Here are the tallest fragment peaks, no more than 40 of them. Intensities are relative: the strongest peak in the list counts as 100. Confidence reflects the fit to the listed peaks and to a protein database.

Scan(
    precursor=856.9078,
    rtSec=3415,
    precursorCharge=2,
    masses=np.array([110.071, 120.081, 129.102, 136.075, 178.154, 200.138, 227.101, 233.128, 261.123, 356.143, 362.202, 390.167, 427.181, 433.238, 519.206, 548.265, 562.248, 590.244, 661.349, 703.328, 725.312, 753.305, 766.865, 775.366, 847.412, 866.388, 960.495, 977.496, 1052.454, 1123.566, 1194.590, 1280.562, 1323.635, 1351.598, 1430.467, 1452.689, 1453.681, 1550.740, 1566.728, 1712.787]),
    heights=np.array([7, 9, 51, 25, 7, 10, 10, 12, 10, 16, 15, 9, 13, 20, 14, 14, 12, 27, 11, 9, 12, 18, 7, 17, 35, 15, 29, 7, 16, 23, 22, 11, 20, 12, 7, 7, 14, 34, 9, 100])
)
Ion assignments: 136.075: immonium Y, 200.138: int AK, 227.101: int PE, 233.128: a2, 261.123: b2, 356.143: int PEE, 362.202: y4, 390.167: b3, 427.181: int PEEA, 433.238: y5, 519.206: b4, 548.265: y6, 562.248: a5, 590.244: b5, 661.349: y7, 703.328: int PEEAYI, 725.312: a6, 753.305: b6, 775.366: y15 2+, 847.412: y9, 866.388: b7, 960.495: y10, 1052.454: b9, 1123.566: y11, 1194.590: y12, 1280.562: b11, 1323.635: y13, 1351.598: b12, 1452.689: y14, 1566.728: b14, 1712.787: prec
Likeliest peptide: YPEEAYIADLDAKSGA - very strong, 99%
Elemental formula: C76H113N17O28; Theoretical neutral mass: 1711.7941 Da; Mass error: +4.1 ppm; Backbone bonds with an ion: 12 of 15; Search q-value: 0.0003; Order not shown by the fragments: A8-D9, K13-S14, G15-A16

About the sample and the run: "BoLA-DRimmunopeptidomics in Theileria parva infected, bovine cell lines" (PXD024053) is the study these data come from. This sample is of Bos taurus origin. Cell lysis, BoLA-I depletion then BoLA-DR immunoaffinity capture (ILA-21), acid elution, RP-HPLC fractionation with odd/even pooling; nanoLC-MS/MS on PepMap C18, HCD top20 on Orbitrap Fusion Lumos or Q Exactive HF-X. The analysis was done without digesting the sample with a protease.